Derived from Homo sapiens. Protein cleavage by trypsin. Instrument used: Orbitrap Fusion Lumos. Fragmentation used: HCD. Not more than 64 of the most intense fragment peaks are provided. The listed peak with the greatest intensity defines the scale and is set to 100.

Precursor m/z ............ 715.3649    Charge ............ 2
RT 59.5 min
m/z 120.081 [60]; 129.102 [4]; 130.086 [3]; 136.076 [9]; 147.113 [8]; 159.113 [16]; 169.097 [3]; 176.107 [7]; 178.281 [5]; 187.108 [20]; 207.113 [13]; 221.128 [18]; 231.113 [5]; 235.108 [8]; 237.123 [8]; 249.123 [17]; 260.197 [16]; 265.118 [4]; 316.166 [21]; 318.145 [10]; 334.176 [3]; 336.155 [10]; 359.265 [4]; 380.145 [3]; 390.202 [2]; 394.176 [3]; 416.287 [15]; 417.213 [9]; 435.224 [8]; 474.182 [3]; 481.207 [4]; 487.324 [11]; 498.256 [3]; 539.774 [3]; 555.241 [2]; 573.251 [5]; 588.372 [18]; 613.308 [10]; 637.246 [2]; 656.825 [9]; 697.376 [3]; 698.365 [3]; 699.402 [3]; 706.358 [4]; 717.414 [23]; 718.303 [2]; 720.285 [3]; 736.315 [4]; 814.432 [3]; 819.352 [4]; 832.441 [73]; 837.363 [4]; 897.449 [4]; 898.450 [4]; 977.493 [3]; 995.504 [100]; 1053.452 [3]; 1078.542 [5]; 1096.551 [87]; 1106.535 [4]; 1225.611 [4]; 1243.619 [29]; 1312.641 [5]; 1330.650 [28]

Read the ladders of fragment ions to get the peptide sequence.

A neutral mass of 1428.715 Da follows from the precursor at m/z 715.3649 with charge 2+.

y ladder, read from the C-terminal end, beginning with water plus a proton (19.018):
y1 147.113: +128.095 = K
y2 260.197: +113.084 = L/I
y3 359.265: +99.068 = V
y4 416.287: +57.022 = G
y5 487.324: +71.037 = A
y6 588.372: +101.048 = T
y7 717.414: +129.042 = E
y8 832.441: +115.027 = D
y9 995.504: +163.063 = Y
y10 1096.551: +101.047 = T
y11 1243.619: +147.068 = F
y12 1330.650: +87.031 = S
Gap between the last y ion and the whole peptide (MH+): 99.07 = V

b ions in order from the N-terminus, measured from a proton (1.007):
b2 187.108: +186.101 = a gap consistent with S + V
b3 334.176: +147.068 = F
b4 435.224: +101.048 = T

The peptide assignment is VSFTYDETAGVLK, for which the calculated mass is 1428.714 Da. Note that the steps do not separate L from I.

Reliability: 99%
Ions assigned: 995.504 -> y9, 1096.551 -> y10, 832.441 -> y8, 120.081 -> imm(F), 1243.619 -> y11, 1330.650 -> y12, 717.414 -> y7, 316.166 -> b3-18, 187.108 -> b2, 221.128 -> int FT-28, 588.372 -> y6, 249.123 -> int FT, 159.113 -> a2, 260.197 -> y2, 416.287 -> y4, 207.113 -> int SF-28, 487.324 -> y5, 613.308 -> y11-18^2, 318.145 -> int SFT-18, 336.155 -> int SFT, 417.213 -> b4-18, 136.076 -> imm(Y), 656.825 -> y12-18^2, 435.224 -> b4, 237.123 -> int TY-28, 147.113 -> y1, 235.108 -> int SF, 1078.542 -> y10-18, 1312.641 -> y12-18, 231.113 -> int FT-18, 706.358 -> parent-18^2, 265.118 -> int TY, 129.102 -> y1-18, 359.265 -> y3, 1225.611 -> y11-18, 699.402 -> y7-18, 380.145 -> int TYD, 977.493 -> y9-18, 169.097 -> b2-18, 334.176 -> b3, 130.086 -> y1-17, 498.256 -> y9^2, 539.774 -> y10-18^2, 814.432 -> y8-18, 1053.452 -> b10-18